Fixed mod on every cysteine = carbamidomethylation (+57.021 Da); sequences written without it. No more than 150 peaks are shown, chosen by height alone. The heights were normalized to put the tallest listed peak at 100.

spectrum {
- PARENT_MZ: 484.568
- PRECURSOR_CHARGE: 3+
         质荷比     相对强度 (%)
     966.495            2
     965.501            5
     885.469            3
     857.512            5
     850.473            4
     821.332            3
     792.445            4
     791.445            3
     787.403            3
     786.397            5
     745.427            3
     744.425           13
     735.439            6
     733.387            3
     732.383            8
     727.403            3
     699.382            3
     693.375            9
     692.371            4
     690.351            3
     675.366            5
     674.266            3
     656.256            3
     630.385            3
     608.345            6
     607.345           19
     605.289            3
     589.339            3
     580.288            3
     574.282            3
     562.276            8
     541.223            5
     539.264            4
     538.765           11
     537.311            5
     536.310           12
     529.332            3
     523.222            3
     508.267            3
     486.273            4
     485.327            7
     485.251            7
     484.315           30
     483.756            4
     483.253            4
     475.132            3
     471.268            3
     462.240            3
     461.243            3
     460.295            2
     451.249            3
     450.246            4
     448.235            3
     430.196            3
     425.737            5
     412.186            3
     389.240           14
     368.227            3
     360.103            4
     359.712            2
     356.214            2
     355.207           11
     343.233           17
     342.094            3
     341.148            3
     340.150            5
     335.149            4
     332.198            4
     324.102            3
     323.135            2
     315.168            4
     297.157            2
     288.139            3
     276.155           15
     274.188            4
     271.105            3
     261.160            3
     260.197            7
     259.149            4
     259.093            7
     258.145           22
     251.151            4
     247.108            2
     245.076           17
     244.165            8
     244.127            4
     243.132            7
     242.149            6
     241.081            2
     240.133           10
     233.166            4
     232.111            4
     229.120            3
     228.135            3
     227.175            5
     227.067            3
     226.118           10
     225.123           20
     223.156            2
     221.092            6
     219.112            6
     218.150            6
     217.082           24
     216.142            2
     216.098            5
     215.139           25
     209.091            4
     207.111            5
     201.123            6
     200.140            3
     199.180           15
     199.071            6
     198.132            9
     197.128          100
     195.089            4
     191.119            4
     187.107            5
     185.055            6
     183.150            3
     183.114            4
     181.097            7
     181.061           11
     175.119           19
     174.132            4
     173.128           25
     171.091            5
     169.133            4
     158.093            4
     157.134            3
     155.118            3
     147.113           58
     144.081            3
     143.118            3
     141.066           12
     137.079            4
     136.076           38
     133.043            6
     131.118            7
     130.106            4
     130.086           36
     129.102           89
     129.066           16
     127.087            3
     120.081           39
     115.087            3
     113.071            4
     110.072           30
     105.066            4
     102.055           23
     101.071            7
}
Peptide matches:
- ELDEDDKAFLEK, very strong, 99%
Modified residues: none | Calculated monoisotopic mass: 1450.6828 Da | Share of listed intensity explained: 38% | Source protein: Translation machinery associated TMA7 (NCU07972, Q7S913) | Taxon: Neurospora crassa | Order taken from the database: E1-L2, D3-E4
Ion assignments: y1 +K 147.113; y2 +E 276.155; y3 +L 389.240; y4 +F 536.310; y5 +A 607.345; y6 +K 735.439; y6²⁺ 368.227; y7 +D 850.473; y7²⁺ 425.737; y8 +D 965.501; y10²⁺ +DE 605.289; b2 +EL 243.132; y1-H2O 129.102; y1-NH3 130.086; y2-H2O 258.145; y5-H2O 589.339; y6-NH3²⁺ 359.712; y9-H2O²⁺ 538.765; b2-H2O 225.123; b3-H2O 340.150; b9-H2O²⁺ 523.222; a1 102.055; a2 215.139; internal DKA 315.168; internal AFL 332.198; internal DED-H2O 342.094; internal DED 360.103; internal DDKA 430.196; internal KAFL 460.295; internal AFLE 461.243; internal DEDD 475.132; Imm-F 120.081; y1-H2O+i 130.106; a2+i 216.142; y2-H2O+i 259.149; y4+i 537.311; y9-H2O²⁺+i 539.264; y5+i 608.345

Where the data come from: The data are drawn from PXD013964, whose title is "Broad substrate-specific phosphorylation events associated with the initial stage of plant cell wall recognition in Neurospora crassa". Source organism: Neurospora crassa. Sample conditions: strain: FGSC 2489; genotype: wild type; medium: Vogel's salts, pre-grown on 2% sucrose; treatment: glucomannodextrins; dose: 2 mM; time: 2 minute. Protease: trypsin. For these measurements the instrument was Q Exactive.